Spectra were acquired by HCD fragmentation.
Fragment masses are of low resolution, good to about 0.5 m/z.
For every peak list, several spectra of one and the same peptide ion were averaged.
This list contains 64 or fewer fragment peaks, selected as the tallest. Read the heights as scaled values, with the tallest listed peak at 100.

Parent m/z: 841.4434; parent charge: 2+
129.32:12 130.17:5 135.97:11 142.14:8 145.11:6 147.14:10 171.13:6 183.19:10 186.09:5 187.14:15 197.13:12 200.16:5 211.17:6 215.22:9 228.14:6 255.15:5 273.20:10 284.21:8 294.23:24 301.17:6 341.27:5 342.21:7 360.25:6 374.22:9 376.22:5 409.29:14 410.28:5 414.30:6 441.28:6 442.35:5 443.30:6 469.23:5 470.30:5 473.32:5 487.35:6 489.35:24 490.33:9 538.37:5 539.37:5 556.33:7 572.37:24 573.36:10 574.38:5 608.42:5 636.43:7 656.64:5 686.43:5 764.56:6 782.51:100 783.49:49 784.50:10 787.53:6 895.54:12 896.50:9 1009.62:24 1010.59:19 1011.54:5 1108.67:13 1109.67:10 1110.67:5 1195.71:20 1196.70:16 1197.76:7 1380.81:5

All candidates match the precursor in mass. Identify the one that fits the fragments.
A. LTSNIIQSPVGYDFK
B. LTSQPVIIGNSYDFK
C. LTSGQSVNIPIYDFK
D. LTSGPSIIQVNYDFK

C
Tally of matched b and y ions: 8 for A, 8 for B, 16 for C and 10 for D.

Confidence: 99%
Peak annotations: 782.51: y6 | 783.49: y6 M+1 | 294.23: y2 | 1009.62: y8 | 572.37: y4 | 1195.71: y10 | 1010.59: y8 M+1 | 1196.70: y10 M+1 | 187.14: a2 | 409.29: y3 | 1108.67: y9 | 197.13: b2-H2O | 895.54: y7 | 1109.67: y9 M+1 | 573.36: y4 M+1 | 147.14: y1 | 215.22: b2 | 896.50: y7 M+1 | 284.21: b3-H2O | 342.21: b4-NH3 | 556.33: b6-H2O | 487.35: b5 | 764.56: y6-H2O | 787.53: b8 | 1110.67: b11 | 574.38: b6 | 469.23: b5-H2O | 410.28: y3 M+1 | 1380.81: y12 | 341.27: b4-H2O